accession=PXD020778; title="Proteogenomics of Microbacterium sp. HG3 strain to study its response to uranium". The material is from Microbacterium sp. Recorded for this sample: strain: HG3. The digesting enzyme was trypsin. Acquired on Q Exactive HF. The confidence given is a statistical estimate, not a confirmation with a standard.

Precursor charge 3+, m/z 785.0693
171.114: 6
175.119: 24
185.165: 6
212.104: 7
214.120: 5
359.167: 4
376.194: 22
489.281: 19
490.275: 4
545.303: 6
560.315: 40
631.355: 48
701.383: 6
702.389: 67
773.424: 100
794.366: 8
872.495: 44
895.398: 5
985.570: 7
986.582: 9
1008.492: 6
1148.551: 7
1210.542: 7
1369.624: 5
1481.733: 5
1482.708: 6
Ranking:
- YEAHHGVTISDSALVAAAALSNR - 0.99
Mods: none
Molecular formula: C101H161N31O34
Monoisotopic mass: 2352.1822 Da
Intensity explained: 89%
Cleavages seen: 13 of 22
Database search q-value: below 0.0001
Precursor neutral mass: 2352.186 Da
Order taken from the database: Y1-V7, S10-D11, S12-A13, S21-N22
Annotated peaks:
171.114: 6 (internal-VA)
175.119: 24 (y1)
185.165: 6 (?)
212.104: 7 (?)
214.120: 5 (internal-AAA)
359.167: 4 (y3-NH3)
376.194: 22 (y3)
489.281: 19 (y4)
490.275: 4 (?)
545.303: 6 (?)
560.315: 40 (y5)
631.355: 48 (y6)
701.383: 6 (?)
702.389: 67 (y7)
773.424: 100 (y8)
794.366: 8 (b7)
872.495: 44 (y9)
895.398: 5 (b8)
985.570: 7 (y10)
986.582: 9 (y10 13C)
1008.492: 6 (b9)
1148.551: 7 (?)
1210.542: 7 (b11)
1369.624: 5 (?)
1481.733: 5 (?)
1482.708: 6 (?)